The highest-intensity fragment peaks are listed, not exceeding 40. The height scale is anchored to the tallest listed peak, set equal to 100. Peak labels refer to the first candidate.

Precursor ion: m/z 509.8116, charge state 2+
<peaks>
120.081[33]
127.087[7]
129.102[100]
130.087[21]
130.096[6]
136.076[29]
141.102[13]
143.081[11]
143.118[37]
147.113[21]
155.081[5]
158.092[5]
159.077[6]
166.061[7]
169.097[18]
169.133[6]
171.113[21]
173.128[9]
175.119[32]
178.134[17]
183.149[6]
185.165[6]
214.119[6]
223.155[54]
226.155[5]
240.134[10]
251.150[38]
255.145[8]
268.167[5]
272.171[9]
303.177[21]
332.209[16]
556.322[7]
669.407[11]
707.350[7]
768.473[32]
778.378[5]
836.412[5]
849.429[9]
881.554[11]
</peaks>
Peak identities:
175.12: y1 +R
272.17: y2 +P
556.32: y5 +AVN
669.41: y6 +I
768.47: y7 +V
881.55: y8 +L
251.15: b2 +HL
158.09: y1-NH3
255.15: y2-NH3
332.21: b3-H2O
223.16: a2
Assignment: HLVIAVNPR (high, 99%)
Molecular formula: C46H79N15O11
Error: +0.3 ppm
Share of listed intensity explained: 33%
Bond coverage: 6 of 8
Residues the ladder does not order: A5-N7

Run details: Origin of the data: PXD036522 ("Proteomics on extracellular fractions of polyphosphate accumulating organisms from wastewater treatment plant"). Experimental condition: organism: polyphosphate accumulating organism enrichment (Ca. Accumulibacter, Dechloromonas); material: extracellular polymeric substances of enrichment biomass; treatment: 13C-acetate labelling; medium: mineral medium with acetate and yeast extract; setting: anaerobic-aerobic sequencing batch reactor, end of aerobic phase; extract: alkaline EPS extraction (0.1 M NaOH, 80 °C). The protease used was trypsin. The fragmentation method was HCD, and the measurements were made on Q Exactive.